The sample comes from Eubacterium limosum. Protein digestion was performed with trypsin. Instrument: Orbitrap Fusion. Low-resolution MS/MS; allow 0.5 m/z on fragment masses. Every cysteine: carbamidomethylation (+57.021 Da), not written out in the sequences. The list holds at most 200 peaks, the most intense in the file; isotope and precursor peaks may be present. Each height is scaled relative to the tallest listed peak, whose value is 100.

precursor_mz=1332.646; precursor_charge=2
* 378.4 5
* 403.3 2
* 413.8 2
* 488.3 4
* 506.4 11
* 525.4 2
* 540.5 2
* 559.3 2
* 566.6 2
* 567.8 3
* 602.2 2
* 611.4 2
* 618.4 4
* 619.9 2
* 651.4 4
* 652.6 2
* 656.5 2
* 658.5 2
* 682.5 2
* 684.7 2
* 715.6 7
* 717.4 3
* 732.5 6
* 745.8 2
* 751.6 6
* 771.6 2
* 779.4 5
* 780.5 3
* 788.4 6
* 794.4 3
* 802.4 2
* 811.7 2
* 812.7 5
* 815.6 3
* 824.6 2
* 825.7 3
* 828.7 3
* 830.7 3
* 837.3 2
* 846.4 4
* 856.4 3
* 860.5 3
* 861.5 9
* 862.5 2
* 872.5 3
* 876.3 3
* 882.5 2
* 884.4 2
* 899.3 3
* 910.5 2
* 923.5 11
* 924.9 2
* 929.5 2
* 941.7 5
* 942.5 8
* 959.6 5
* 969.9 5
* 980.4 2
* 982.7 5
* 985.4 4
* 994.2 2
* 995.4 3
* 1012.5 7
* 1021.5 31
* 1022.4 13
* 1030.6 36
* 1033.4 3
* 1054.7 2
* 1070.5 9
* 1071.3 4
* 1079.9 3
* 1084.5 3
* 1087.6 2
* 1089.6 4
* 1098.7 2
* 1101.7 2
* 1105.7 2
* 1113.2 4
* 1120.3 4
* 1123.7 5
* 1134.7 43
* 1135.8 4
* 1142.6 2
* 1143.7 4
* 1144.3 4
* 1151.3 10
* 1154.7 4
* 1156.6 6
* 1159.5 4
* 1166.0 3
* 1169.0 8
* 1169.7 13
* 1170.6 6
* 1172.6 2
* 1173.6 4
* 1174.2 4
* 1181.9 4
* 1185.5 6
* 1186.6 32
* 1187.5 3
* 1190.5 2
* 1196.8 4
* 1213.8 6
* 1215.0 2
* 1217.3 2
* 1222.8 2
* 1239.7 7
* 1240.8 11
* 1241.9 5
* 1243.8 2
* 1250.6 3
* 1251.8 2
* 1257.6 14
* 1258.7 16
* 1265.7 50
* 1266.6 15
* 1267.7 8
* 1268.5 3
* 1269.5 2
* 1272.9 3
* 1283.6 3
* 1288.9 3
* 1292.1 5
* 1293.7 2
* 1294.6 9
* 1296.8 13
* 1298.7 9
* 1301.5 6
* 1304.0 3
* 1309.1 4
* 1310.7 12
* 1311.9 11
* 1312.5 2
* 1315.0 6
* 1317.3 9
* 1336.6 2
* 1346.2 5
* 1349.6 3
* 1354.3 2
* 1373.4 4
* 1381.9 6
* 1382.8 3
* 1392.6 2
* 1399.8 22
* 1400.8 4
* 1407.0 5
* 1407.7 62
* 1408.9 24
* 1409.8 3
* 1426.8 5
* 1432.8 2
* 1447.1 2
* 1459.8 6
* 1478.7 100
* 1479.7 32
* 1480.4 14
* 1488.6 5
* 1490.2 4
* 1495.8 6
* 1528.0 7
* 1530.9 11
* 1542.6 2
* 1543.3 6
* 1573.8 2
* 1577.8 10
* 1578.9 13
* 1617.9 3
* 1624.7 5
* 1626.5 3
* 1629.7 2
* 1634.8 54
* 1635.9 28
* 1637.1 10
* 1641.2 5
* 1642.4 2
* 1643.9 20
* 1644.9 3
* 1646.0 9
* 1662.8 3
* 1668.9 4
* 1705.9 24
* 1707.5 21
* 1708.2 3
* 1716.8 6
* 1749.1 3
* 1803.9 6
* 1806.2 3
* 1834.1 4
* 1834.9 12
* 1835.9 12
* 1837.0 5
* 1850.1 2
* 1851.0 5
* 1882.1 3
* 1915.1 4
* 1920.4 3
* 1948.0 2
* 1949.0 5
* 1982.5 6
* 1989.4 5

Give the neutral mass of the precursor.
With 1.00728 as the proton mass, (m/z − 1.00728) × 2 = 2663.277 Da.

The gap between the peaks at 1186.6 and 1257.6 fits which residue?
The residue mass of alanine (A) is 71.0, which matches the gap of 71.0.

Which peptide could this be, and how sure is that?
TNMLADALEAGVAAAMLCEIIQACK, near certain

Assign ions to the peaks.
488.3 [y4-H2O+], 506.4 [y4+], 618.4 [a6+], 717.4 [b7+], 732.5 [y6+], 861.5 [y7+], 862.5 [y7+ M+1], 942.5 [b9-NH3+], 959.6 [b9+], 1012.5 [b10-H2O+], 1021.5 [y8+], 1022.4 [y8+ M+1], 1030.6 [b10+], 1070.5 [b11-NH3+], 1134.7 [y9+], 1135.8 [y9+ M+1], 1169.7 [b12-NH3+], 1170.6 [b12-NH3+ M+1], 1186.6 [b12+], 1187.5 [b12+ M+1], 1257.6 [b13+], 1265.7 [y10+], 1266.6 [y10+ M+1], 1310.7 [b14-H2O+], 1399.8 [b15+], 1400.8 [b15+ M+1], 1407.7 [y12+], 1408.9 [y12+ M+1], 1478.7 [y13+], 1479.7 [y13+ M+1], 1530.9 [b16+], 1577.8 [y14+], 1617.9 [y15-NH3+], 1634.8 [y15+], 1635.9 [y15+ M+1], 1643.9 [b17+], 1644.9 [b17+ M+1], 1705.9 [y16+], 1803.9 [b18+], 1834.9 [y17+], 1835.9 [y17+ M+1]

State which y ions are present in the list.
y4, y6, y7, y8, y9, y10, y12, y13, y14, y15, y16 and y17.